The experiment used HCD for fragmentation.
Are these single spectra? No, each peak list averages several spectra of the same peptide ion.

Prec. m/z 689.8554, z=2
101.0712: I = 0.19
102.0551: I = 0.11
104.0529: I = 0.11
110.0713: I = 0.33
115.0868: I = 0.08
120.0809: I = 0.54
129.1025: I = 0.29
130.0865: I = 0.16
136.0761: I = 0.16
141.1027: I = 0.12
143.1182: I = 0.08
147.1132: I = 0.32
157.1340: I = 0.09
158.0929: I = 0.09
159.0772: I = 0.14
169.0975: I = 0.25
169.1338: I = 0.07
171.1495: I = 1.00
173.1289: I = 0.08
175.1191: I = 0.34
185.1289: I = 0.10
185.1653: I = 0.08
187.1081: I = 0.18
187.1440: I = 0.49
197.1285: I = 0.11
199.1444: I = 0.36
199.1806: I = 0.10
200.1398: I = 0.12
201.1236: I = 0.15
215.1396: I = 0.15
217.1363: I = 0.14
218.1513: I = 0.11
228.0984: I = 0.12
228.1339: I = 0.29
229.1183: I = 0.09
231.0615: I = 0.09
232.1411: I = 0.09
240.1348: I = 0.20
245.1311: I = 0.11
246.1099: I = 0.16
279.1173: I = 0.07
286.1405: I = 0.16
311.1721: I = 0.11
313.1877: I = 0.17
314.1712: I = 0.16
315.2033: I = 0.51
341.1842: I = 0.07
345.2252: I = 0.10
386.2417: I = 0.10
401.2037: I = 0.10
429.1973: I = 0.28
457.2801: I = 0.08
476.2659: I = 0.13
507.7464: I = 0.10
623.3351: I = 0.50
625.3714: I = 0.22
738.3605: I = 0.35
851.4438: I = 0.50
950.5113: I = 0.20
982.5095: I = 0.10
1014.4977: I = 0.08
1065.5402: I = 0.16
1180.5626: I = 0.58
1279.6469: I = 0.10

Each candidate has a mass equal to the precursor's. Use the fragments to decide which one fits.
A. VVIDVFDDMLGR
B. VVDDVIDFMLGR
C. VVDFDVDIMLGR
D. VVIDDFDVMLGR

Final answer: B, VVDDVIDFMLGR. The b and y ion matches total 7 for A, 14 for B, 9 for C and 7 for D.

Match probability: 99%
Annotation:
171.1495 → a(2)
1180.5626 → y(10)
120.0809 → F immonium
623.3351 → y(5)
851.4438 → y(7)
199.1444 → b(2)
738.3605 → y(6)
175.1191 → y(1)
429.1973 → b(4)
950.5113 → y(8)
1065.5402 → y(9)
314.1712 → b(3)
201.1236 → int. ID-CO
217.1363 → int. ML-CO
476.2659 → y(4)
245.1311 → int. ML
104.0529 → M immonium
1279.6469 → y(11)
401.2037 → a(4)
345.2252 → y(3)
232.1411 → y(2)
231.0615 → int. DD
158.0929 → y(1)-NH3
229.1183 → int. ID
279.1173 → int. FM